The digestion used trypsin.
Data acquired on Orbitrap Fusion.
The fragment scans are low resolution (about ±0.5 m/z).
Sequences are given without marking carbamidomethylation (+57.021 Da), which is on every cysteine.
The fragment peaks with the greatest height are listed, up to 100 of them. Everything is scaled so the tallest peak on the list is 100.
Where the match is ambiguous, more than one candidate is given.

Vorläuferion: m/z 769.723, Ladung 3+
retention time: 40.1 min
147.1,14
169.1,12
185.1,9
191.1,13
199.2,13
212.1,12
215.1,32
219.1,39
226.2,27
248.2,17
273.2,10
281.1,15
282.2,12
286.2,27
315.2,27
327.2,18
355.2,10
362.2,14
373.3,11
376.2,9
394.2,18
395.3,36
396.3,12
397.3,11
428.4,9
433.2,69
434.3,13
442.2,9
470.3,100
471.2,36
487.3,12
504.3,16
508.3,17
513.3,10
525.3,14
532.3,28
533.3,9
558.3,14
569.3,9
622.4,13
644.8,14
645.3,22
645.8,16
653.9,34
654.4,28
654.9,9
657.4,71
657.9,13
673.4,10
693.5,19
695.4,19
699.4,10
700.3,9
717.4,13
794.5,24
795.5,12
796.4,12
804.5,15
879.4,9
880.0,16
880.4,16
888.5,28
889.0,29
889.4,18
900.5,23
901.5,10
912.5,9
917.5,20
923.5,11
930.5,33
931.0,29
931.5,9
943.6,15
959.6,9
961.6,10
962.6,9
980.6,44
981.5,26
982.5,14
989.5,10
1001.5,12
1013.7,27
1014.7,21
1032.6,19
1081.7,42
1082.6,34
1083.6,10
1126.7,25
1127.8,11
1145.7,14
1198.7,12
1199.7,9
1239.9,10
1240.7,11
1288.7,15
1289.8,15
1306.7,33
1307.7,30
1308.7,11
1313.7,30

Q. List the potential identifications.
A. FAVDVPSGLDPQTGETANIFTK (99%)

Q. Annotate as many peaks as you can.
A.
y1	147.1
a2	191.1
b2	219.1
y2	248.2
y3	395.3
y3 isotope	396.3
b4	433.2
b4 isotope	434.3
a5	504.3
y4	508.3
b5	532.3
b5 isotope	533.3
y5	622.4
y12 2+	653.9
y6	693.5
y7	794.5
y7 isotope	795.5
y15 2+	796.4
y17 2+	888.5
b18 2+	900.5
y8	923.5
y9	980.6
y9 isotope	981.5
b10	1001.5
y10	1081.7
y10 isotope	1082.6
y12	1306.7
y12 isotope	1307.7

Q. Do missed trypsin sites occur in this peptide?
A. Missed cleavages: none.

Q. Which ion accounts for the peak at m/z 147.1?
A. m/z 147.1 is assigned as y1, that is, the last residue (K), charge 1+.

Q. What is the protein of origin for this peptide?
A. NAD(P)H-hydrate epimerase (nnrE, A9A432), residues 154 to 175.